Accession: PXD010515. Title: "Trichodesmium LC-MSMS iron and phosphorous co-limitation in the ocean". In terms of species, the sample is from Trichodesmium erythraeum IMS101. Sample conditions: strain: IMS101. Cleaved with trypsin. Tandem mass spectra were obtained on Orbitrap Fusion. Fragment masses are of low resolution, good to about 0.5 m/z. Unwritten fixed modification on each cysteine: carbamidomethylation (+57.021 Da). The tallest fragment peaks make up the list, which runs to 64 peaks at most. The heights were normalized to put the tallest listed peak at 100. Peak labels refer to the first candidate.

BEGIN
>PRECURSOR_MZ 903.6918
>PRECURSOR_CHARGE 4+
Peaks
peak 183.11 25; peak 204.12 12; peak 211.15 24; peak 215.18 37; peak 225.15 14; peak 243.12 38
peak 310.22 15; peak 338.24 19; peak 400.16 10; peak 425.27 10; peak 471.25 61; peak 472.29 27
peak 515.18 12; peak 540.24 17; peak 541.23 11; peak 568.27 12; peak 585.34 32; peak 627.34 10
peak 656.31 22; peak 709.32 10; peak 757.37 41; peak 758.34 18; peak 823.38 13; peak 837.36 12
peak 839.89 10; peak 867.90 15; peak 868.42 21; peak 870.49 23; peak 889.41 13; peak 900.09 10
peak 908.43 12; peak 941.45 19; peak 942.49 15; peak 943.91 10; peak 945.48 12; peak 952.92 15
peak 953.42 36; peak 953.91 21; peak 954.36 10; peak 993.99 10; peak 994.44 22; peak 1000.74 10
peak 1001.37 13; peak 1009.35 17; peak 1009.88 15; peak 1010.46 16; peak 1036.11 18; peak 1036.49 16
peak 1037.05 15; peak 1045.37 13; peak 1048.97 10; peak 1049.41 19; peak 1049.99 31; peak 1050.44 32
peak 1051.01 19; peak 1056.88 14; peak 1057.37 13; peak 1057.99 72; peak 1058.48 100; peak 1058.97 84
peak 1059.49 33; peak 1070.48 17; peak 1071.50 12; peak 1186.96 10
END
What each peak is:
* 1058.48 = y22++
* 471.25 = y5
* 757.37 = y8
* 243.12 = b2
* 215.18 = a2
* 953.42 = y20++
* 585.34 = y6
* 870.49 = y9
* 656.31 = y7
* 868.42 = y18++
* 941.45 = y10
* 338.24 = b3-H2O
* 758.34 = y8 isotope
* 1009.35 = y21++
* 540.24 = b5-H2O
* 1070.48 = a9
* 942.49 = y10 isotope
* 225.15 = b2-H2O
* 568.27 = y6-NH3
* 204.12 = y2
* 839.89 = y17++
* 425.27 = b4-H2O
Assignment: ELLSDYDFDGDNIPIVAGSALQAVEALTANPGIGK plus a calcium ion in place of two protons (+37.947 Da), site not determined (confidence 0.40)
Neutral mass: 3610.738 Da